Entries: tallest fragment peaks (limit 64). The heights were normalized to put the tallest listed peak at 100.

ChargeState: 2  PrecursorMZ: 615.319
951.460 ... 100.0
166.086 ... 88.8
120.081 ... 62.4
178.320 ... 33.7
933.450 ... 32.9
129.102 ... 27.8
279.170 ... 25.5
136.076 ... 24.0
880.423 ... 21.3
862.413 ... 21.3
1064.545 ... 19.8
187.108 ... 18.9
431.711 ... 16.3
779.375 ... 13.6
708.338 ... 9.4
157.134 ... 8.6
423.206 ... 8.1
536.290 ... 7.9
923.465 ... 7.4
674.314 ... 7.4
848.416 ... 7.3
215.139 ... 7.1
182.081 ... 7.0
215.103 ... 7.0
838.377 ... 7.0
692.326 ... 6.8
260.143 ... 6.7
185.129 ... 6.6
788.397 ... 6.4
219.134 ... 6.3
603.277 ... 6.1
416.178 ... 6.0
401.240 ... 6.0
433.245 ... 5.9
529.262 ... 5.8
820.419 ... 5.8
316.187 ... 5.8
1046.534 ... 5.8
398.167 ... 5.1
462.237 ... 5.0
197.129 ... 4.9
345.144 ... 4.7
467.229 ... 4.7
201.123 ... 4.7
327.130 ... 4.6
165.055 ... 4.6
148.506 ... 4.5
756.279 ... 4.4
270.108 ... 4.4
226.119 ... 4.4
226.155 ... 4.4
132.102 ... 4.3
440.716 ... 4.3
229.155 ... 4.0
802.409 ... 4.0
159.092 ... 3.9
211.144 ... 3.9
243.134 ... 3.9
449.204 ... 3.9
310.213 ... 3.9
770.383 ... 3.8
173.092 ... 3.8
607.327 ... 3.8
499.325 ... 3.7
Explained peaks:
ion	m/z
imm(F)	120.081
imm(Y)	136.076
int AI-CO	157.134
y1	166.086
int AT	173.092
int AI	185.129
b2	260.143
y2	279.170
b3	423.206
b8-H2O++	431.711
y4-H2O	433.245
b8++	440.716
int YLGN(deam)	449.204
b9-H2O++	467.229
b4	536.290
b6	708.338
b7	779.375
b8-H2O	862.413
b8	880.423
a9	923.465
b9-H2O	933.450
b9	951.460
b10-H2O	1046.534
b10	1064.545
Peptide call: MKYLGN(deam)ATAIF [secure]
Formula: C57H88N12O16S; Calculated mass: 1228.6162 Da; Backbone bonds with an ion: 8 of 10; Source protein: Alpha-1-antitrypsin (SERPINA1, P01009); Organism: Homo sapiens; Measured neutral mass: 1228.623 Da; Order not fixed by the main ion series: M1-K2, G5-N6

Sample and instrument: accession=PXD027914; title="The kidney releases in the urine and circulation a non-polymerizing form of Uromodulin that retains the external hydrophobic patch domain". Sample: Homo sapiens. The sample: method: Orbitrap Fusion Lumos, chymotrypsin digest, EThcD. Proteins were digested with chymotrypsin. Fragmented by HCD.